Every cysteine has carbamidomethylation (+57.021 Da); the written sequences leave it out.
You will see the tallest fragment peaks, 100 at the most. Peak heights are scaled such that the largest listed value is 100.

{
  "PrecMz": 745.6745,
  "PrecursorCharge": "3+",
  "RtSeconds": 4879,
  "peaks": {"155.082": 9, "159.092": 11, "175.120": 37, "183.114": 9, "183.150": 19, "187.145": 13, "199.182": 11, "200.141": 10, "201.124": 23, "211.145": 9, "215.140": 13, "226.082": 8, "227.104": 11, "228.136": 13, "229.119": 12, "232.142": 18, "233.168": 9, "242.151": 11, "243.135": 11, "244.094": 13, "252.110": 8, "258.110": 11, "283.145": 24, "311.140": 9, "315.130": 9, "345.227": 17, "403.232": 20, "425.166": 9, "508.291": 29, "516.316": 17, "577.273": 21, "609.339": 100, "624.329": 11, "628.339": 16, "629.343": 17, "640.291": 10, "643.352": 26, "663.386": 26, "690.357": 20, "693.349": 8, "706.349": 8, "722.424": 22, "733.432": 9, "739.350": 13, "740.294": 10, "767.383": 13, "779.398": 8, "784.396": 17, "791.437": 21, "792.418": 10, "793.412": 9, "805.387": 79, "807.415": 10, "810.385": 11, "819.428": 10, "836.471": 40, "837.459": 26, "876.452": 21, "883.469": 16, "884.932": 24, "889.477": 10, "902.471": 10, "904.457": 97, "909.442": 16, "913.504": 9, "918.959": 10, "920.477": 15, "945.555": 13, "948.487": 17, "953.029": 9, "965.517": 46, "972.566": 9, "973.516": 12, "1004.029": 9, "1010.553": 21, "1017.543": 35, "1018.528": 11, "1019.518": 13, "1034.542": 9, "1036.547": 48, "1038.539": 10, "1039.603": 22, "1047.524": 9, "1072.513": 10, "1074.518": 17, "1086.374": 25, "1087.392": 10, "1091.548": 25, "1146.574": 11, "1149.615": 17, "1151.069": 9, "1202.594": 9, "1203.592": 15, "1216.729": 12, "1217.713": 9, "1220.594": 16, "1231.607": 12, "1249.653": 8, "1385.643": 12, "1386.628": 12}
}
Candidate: YFQDADGCELAENITYLGR
Probability: 99%
Chemical formula: C97H143N25O34S
Calculated monoisotopic mass: 2233.9950 Da
Share of listed intensity explained: 27%
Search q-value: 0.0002
Protein: CWF19-like protein 1 (CWF19L1, Q69YN2)
Protein positions: 80-98
Taxon: Homo sapiens
Precursor neutral mass: 2234.002 Da
Order taken from the database: Y1-F2, Q3-D6, G7-L10
Fragment assignments: 175.120 = y1 | 232.142 = y2 | 244.094 = int ADG | 283.145 = a2 | 311.140 = b2 | 315.130 = int QDA | 345.227 = y3 | 508.291 = y4 | 609.339 = y5 | 722.424 = y6 | 740.294 = b6 | 836.471 = y7 | 948.487 = y8-NH3 | 965.517 = y8 | 1018.528 = y9-H2O | 1019.518 = y9-NH3 | 1036.547 = y9

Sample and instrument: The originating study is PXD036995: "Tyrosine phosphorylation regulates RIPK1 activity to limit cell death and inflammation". The sample is from Homo sapiens. The study asks how tyrosine phosphorylation of RIPK1 regulates TNF-induced cell death and inflammation. For the proteomics part, Flag-tagged human RIPK1 was overexpressed in HEK293T cells and immunoprecipitated to identify associated proteins, including candidate kinases, by LC-MS/MS of excised gel bands. Sample details: strain: HEK293T; material: cells; genotype: overexpression of Flag-tagged human RIPK1; treatment: anti-Flag pull-down of Flag-RIPK1; extract: anti-Flag immunoprecipitate, in-gel tryptic digest. Peptides were generated by digestion with trypsin. MS instrument: Orbitrap Fusion | fragmentation: HCD.